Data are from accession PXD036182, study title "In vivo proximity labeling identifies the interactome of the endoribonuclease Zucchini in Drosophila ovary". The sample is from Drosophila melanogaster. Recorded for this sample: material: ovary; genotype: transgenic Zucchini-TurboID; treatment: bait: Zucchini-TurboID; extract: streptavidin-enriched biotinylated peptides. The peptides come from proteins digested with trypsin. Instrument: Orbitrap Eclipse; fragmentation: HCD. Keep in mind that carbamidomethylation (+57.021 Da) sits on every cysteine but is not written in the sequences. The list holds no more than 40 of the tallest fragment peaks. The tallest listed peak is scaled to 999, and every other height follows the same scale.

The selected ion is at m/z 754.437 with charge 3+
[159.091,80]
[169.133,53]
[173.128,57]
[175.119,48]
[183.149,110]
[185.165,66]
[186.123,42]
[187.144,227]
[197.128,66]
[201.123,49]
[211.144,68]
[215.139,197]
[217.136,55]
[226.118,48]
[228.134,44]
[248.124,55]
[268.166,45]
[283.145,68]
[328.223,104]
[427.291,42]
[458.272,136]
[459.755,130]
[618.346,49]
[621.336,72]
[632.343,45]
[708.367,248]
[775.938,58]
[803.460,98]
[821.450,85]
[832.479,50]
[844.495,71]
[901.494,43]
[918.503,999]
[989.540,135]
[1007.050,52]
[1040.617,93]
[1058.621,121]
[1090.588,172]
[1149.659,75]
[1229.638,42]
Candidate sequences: {"TILVTKTVMAITAPLSYPVSR": "near certain"}
Mods: none; Molecular formula: C103H177N25O29S; Share of listed intensity explained: 74%; Bond coverage: 12 of 20; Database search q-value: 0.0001; Protein: Unextended protein (uex, A0A0B7P9G0); Precursor neutral mass: 2260.289 Da
Peak annotations: internal VT-CO at 173.128, y1 at 175.119, internal PL-CO at 183.149, a2 at 187.144, b2-H2O at 197.128, internal VT at 201.123, internal PL at 211.144, b2 at 215.139, b3 at 328.223, b4 at 427.291, y4 at 458.272, y8++ at 459.755, y5 at 621.336, y6 at 708.367, y7 at 821.450, y8 at 918.503, y9 at 989.540, b10-H2O at 1040.617, b10 at 1058.621, y10 at 1090.588